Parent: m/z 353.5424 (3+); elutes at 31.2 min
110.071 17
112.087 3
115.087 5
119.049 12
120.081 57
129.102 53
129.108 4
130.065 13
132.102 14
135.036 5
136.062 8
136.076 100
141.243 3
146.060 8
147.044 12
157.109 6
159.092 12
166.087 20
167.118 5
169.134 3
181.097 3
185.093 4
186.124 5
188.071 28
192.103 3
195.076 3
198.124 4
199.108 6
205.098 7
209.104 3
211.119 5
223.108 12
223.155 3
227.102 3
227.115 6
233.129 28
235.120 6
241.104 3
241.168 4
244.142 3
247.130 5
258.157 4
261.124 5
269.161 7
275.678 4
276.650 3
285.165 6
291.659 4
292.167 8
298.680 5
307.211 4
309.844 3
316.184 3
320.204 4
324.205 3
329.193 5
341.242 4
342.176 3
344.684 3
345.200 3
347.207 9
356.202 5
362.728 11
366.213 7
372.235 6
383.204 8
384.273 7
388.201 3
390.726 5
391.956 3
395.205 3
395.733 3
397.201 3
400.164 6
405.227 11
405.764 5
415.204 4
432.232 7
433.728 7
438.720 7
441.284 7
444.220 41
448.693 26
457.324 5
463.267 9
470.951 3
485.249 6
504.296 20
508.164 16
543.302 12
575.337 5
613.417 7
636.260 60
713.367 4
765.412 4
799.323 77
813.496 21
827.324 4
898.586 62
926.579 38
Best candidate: RVKPDPPHI - good, 90%
Modified residues: none
Chemical formula: C48H79N15O12
Mass error: +2.0 ppm
Backbone bonds with an ion: 6 of 8
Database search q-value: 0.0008
Neutral mass: 1057.605 Da
Order not fixed by the main ion series: R1-K3
Assigned peaks:
imm H 110.071
imm R-NH3 112.087
b2-NH3++ 120.081
y1 132.102
b4++ 241.168
y2 269.161
b5++ 298.680
b6++ 347.207
y3 366.213
b3 384.273
b7++ 395.733
y4 463.267

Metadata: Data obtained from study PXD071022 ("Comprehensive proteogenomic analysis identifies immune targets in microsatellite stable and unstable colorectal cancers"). Species: Homo sapiens. Sample details: material: primary tumor tissue (colon); clinical group: colorectal adenocarcinoma; extract: HLA class I peptides (W6/32 immunoprecipitation). Prep note: protease digestion skipped. The instrument in this experiment was Orbitrap Ascend.